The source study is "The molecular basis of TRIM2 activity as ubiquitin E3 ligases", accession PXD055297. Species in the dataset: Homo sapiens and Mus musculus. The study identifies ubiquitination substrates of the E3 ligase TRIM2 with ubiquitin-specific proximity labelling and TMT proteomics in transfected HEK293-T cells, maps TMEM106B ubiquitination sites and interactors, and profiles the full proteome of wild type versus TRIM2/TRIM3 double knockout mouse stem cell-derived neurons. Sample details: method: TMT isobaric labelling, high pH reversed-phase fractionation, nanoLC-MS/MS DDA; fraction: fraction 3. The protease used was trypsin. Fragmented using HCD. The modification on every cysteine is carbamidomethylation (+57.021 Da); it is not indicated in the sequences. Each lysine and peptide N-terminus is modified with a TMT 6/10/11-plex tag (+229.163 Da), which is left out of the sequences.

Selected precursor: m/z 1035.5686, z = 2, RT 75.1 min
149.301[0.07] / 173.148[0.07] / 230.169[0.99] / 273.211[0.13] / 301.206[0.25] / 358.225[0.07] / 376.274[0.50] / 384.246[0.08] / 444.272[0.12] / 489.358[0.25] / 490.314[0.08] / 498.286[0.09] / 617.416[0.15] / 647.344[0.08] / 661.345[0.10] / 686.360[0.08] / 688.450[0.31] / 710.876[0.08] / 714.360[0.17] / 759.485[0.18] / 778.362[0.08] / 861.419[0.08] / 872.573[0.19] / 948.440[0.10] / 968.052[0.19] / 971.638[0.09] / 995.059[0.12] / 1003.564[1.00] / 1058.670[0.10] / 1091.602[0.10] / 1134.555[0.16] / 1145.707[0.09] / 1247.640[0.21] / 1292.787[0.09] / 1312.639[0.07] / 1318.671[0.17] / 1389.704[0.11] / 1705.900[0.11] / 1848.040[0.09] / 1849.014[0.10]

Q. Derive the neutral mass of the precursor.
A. It comes to 2069.123 Da, via (m/z − 1.00728) × 2.

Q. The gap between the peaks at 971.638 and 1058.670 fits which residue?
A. It works out to 87.032, which fits serine (S) (residue mass 87.032).

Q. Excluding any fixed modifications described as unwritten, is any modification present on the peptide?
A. Yes, it carries oxidation on M2.

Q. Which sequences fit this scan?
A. AM[Oxidation]NSEFSSVLAAQLK
ID confidence: 99%

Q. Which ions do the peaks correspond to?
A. 230.17 [cleaved tag], 273.21 [a1+], 301.21 [b1+], 376.27 [y1+], 489.36 [y2+], 498.29 [b3-CH4SO+], 617.42 [y3+], 688.45 [y4+], 714.36 [b5-CH4SO+], 759.49 [y5+], 778.36 [b5+], 872.57 [y6+], 971.64 [y7+], 1003.56 [prec-CH4SO++], 1058.67 [y8+], 1134.56 [b9-CH4SO+], 1145.71 [y9+], 1247.64 [b10-CH4SO+], 1292.79 [y10+], 1318.67 [b11-CH4SO+]

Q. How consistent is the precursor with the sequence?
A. Taking 1035.5689 as the calculated m/z, the error equals -0.3 ppm.

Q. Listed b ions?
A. b1 and b5.

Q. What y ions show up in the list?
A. y1, y2, y3, y4, y5, y6, y7, y8, y9 and y10.